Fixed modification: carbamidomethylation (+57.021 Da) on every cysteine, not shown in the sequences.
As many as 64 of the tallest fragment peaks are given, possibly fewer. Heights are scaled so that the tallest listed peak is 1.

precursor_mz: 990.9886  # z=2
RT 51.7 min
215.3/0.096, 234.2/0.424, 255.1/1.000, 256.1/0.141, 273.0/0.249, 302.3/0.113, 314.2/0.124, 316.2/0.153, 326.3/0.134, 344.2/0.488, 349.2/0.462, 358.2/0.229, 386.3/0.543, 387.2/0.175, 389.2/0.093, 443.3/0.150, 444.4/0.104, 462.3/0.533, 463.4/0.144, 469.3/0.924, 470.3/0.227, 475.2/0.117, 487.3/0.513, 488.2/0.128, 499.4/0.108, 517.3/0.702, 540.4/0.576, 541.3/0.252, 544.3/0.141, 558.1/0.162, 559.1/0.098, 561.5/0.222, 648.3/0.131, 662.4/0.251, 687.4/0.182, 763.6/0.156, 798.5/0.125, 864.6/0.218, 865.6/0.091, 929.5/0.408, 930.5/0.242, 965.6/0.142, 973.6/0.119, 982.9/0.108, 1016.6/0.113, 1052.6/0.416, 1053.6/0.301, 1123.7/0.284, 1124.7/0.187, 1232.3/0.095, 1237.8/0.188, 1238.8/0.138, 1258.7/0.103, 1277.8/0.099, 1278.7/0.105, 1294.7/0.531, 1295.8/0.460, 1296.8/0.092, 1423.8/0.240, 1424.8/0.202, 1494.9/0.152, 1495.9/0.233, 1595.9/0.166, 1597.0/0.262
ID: (+42.01)-TEITAEGNASTTTTVIDSK
ID confidence: 0.99
Calculated monoisotopic mass: 1979.9535 Da; Precursor error: +4.6 ppm; Intensity explained: 74%; Backbone bonds with an ion: 15 of 18; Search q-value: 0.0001; Protein's organism: Homo sapiens; Residues whose order the peaks leave open: T1-I3, S18-K19
Annotation: 234.2 = y2, 255.1 = b2-H2O, 349.2 = y3, 358.2 = a3, 386.3 = b3, 387.2 = b3+i, 462.3 = y4, 463.4 = y4+i, 469.3 = b4-H2O, 470.3 = b4-H2O+i, 487.3 = b4, 488.2 = b4+i, 540.4 = b5-H2O, 541.3 = b5-H2O+i, 544.3 = y5-NH3, 561.5 = y5, 648.3 = y13²⁺, 662.4 = y6, 687.4 = b6, 763.6 = y7, 798.5 = y16²⁺, 864.6 = y8, 865.6 = y8+i, 929.5 = b9, 930.5 = b9+i, 965.6 = y9, 1016.6 = b10, 1052.6 = y10, 1053.6 = y10+i, 1123.7 = y11, 1124.7 = y11+i, 1237.8 = y12, 1238.8 = y12+i, 1294.7 = y13, 1295.8 = y13+i, 1423.8 = y14, 1424.8 = y14+i, 1494.9 = y15, 1595.9 = y16

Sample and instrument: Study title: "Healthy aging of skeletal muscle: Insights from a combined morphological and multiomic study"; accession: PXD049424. The origin of the sample is Homo sapiens. Experimental condition: material: skeletal muscle biopsy; clinical group: healthy (no neuromuscular disorder); extract: whole tissue protein lysate, tryptic digest. Proteolytic enzyme: trypsin. Tandem mass spectra were obtained on Orbitrap Fusion Lumos by means of HCD fragmentation. The fragment scans are low resolution (about ±0.5 m/z).